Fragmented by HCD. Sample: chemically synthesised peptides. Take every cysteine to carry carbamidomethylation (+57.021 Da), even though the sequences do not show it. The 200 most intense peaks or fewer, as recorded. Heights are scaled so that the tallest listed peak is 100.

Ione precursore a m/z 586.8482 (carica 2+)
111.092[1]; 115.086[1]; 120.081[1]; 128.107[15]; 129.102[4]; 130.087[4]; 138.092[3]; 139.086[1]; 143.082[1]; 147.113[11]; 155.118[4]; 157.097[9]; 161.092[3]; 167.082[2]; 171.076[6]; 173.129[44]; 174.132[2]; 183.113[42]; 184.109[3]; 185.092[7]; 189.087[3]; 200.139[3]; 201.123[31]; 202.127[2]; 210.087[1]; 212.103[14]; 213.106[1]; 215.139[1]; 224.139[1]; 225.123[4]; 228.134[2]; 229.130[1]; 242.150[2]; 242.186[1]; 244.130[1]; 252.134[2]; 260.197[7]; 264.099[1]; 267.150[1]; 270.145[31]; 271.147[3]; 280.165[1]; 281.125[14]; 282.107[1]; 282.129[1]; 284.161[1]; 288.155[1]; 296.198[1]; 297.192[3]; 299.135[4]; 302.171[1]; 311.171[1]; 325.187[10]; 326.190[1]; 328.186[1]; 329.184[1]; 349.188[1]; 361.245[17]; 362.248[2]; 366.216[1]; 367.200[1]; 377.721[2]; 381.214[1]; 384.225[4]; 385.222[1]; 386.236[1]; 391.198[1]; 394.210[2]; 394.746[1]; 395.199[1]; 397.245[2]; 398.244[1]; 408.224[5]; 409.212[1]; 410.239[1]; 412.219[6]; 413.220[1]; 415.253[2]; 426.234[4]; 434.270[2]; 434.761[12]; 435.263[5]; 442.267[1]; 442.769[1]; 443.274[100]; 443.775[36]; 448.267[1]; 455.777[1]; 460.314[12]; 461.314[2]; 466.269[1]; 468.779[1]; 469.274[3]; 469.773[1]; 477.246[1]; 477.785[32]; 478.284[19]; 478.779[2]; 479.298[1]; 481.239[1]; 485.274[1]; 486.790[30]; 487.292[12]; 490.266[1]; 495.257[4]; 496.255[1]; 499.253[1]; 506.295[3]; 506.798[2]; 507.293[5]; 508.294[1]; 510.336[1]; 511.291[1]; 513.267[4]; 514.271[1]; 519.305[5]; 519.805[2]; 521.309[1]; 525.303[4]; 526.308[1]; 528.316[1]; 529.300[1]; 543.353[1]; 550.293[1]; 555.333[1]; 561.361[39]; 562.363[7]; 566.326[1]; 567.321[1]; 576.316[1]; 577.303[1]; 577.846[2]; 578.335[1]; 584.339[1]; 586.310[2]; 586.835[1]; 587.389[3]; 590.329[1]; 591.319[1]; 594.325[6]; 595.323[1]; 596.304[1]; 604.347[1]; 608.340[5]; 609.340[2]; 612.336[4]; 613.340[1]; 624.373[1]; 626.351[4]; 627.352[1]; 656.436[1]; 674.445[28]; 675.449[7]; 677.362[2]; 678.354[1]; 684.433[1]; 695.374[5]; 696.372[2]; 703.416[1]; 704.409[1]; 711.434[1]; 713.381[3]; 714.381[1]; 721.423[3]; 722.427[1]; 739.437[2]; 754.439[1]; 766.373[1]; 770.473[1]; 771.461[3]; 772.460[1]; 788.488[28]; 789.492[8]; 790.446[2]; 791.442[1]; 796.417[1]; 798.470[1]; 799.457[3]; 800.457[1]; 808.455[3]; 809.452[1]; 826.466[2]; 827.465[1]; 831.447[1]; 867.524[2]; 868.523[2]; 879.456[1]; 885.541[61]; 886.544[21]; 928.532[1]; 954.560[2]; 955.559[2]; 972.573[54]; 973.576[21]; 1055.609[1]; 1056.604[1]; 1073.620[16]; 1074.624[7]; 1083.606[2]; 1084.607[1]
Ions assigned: y1 +K 147.113 | y2 +L 260.197 | y3 +T 361.245 | y4 +V 460.314 | y5 +T 561.361 | y6 +I 674.445 | y7 +N 788.488 | y7²⁺ 394.746 | y8 +P 885.541 | y8²⁺ 443.274 | y9 +S 972.573 | y9²⁺ 486.790 | y10 +T 1073.620 | b2 +VT 201.123 | b3 +S 288.155 | b5 +PN 499.253 | b6 +I 612.336 | b7 +T 713.381 | y1-H2O 129.102 | y1-NH3 130.087 | y2-H2O 242.186 | y5-H2O 543.353 | y6-H2O 656.436 | y7-H2O 770.473 | y7-NH3 771.461 | y7-NH3²⁺ 386.236 | y8-H2O 867.524 | y8-H2O²⁺ 434.270 | y8-NH3²⁺ 434.761 | y9-H2O 954.560 | y9-H2O²⁺ 477.785 | y10-H2O 1055.609 | b2-H2O 183.113 | b3-H2O 270.145 | b4-H2O 367.200 | b5-H2O 481.239 | b6-H2O 594.325 | b7-H2O 695.374 | a2 173.129 | a6 584.339 | p-H2O²⁺ 577.846 | p-NH3²⁺ 578.335 | internal-SP-CO 157.097 | internal-TS-CO 161.092 | internal-SP-H2O 167.082 | internal-TS-H2O 171.076 | internal-PN-CO 184.109 | internal-SP 185.092 | internal-TS 189.087 | internal-NI-CO 200.139 | internal-PN 212.103 | internal-IT 215.139 | internal-NI 228.134 | internal-SPN-H2O 281.125 | internal-TVT-H2O 284.161 | internal-SPN 299.135 | internal-TVT 302.171 | internal-NIT-H2O 311.171 | internal-PNI 325.187 | internal-NIT 329.184 | internal-SPNI 412.219 | internal-ITVT 415.253 | internal-PNIT 426.234 | internal-PNITV 525.303 | internal-PNITVT 626.351 | a2+i 174.132 | b2+i 202.127 | internal-PN+i 213.106 | b3-H2O+i 271.147 | internal-SPN-H2O+i 282.129 | internal-PNI+i 326.190 | y3+i 362.248 | internal-SPNI+i 413.220 | y8-NH3²⁺+i 435.263 | y8²⁺+i 443.775 | y4+i 461.314 | y9-H2O²⁺+i 478.284 | y9²⁺+i 487.292 | internal-PNITV+i 526.308 | y5+i 562.363 | b6-H2O+i 595.323 | b6+i 613.340 | internal-PNITVT+i 627.352 | y6+i 675.449 | b7-H2O+i 696.372 | b7+i 714.381 | y7-NH3+i 772.460 | y7+i 789.492 | y8-H2O+i 868.523 | y8+i 886.544 | y9-H2O+i 955.559 | y9+i 973.576 | y10-H2O+i 1056.604 | y10+i 1074.624
Call: VTSPNITVTLK (prob. 99%)
PTMs: none; Elemental formula: C52H93N13O17; Calculated mass: 1171.6812 Da; Mass error: +0.5 ppm; Explained intensity: 85%; Cleavages seen: 10 of 10; Neutral mass: 1171.682 Da